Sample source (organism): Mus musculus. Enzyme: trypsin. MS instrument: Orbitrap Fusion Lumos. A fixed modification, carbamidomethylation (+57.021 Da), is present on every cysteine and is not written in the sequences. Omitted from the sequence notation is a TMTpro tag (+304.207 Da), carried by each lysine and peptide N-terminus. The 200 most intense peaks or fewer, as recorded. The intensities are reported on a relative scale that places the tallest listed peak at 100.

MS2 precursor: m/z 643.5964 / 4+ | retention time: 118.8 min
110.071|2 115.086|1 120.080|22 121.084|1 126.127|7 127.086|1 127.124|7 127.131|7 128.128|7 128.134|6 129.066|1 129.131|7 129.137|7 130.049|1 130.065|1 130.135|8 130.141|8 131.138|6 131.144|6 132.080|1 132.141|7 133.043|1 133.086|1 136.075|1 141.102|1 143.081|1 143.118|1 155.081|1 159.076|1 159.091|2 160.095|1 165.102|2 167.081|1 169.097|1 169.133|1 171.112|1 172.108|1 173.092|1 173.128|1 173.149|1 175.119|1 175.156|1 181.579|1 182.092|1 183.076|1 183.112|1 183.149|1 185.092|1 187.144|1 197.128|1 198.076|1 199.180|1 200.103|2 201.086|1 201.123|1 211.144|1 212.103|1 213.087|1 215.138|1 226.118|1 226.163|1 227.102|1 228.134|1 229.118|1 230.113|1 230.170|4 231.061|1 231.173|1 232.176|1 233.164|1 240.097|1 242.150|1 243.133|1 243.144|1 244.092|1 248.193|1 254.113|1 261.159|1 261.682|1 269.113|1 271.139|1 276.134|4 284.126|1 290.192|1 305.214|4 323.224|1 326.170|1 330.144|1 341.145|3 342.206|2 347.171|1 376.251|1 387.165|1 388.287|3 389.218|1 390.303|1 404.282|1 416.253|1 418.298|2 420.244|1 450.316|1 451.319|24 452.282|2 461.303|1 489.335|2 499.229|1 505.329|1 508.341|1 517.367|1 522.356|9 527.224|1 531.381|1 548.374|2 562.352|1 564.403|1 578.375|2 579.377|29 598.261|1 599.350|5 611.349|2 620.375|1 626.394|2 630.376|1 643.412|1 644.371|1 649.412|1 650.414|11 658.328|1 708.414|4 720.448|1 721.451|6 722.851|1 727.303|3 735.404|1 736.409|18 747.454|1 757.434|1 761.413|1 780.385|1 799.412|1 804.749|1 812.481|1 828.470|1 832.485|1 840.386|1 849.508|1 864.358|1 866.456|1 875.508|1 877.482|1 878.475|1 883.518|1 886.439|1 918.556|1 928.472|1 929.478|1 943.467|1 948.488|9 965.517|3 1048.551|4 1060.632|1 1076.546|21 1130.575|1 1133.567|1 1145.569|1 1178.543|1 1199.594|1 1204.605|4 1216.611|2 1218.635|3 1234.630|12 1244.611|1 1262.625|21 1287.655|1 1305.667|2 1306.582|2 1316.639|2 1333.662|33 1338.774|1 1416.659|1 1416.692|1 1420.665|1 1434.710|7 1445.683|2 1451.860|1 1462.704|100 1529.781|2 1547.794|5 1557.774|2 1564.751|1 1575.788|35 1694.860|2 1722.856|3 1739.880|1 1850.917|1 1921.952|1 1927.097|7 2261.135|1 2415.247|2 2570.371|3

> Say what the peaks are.
451.319 y1 +K, 226.163 y1(2+), 522.356 y2 +A, 261.682 y2(2+), 579.377 y3 +G, 290.192 y3(2+), 650.414 y4 +A, 721.451 y5 +A, 849.508 y6 +Q, 452.282 b1 +F, 599.350 b2 +F, 736.409 b3 +H, 948.488 b5 +PD, 1076.546 b6 +Q, 1262.625 b7 +W, 1333.662 b8 +A, 1462.704 b9 +E, 1575.788 b10 +L, 1722.856 b11 +F, 1850.917 b12 +Q, 1921.952 b13 +A, 505.329 y2-NH3, 562.352 y3-NH3, 832.485 y6-NH3, 1244.611 b7-H2O, 1316.639 b8-NH3, 658.328 b8-H2O(2+), 1445.683 b9-NH3, 722.851 b9-H2O(2+), 1557.774 b10-H2O, 708.414 a3, 1048.551 a6, 1234.630 a7, 1305.667 a8, 1434.710 a9, 1547.794 a10, 1694.860 a11, 115.086 AA-CO internal, 129.066 AG internal, 143.081 AA internal, 172.108 QA-CO internal, 173.092 AE-CO internal, 183.076 AE-H2O internal, 185.092 PD-CO internal, 200.103 QA internal, 201.086 AE internal, 213.087 PD internal, 215.138 EL-CO internal, 233.164 LF-CO internal, 243.133 EL internal, 244.092 DQ internal, 261.159 LF internal, 271.139 QAA internal, 276.134 FQ internal, 341.145 PDQ internal, 347.171 FQA internal, 387.165 WAE internal, 389.218 LFQ internal, 527.224 PDQW internal, 598.261 PDQWA internal, 727.303 PDQWAE internal, 110.071 Imm-H, 120.080 Imm-F, 159.091 Imm-W, 305.214 intact tag, 126.127 reporter, 127.124 reporter, 127.131 reporter, 128.128 reporter, 128.134 reporter, 129.131 reporter, 129.137 reporter, 130.135 reporter, 130.141 reporter, 131.138 reporter, 131.144 reporter, 132.141 reporter, 121.084 Imm-F+i, 160.095 Imm-W+i

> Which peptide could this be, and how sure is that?
FFHPDQWAELFQAAGAK
Chance of being right: 0.99

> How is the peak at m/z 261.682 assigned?
At m/z 261.682 the ion is y2(2+), which denotes the last 2 residues (AK), charge 2+.

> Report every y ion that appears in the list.
y1, y2, y3, y4, y5 and y6.

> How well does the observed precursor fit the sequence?
Calc. m/z 643.5965, error -0.1 ppm.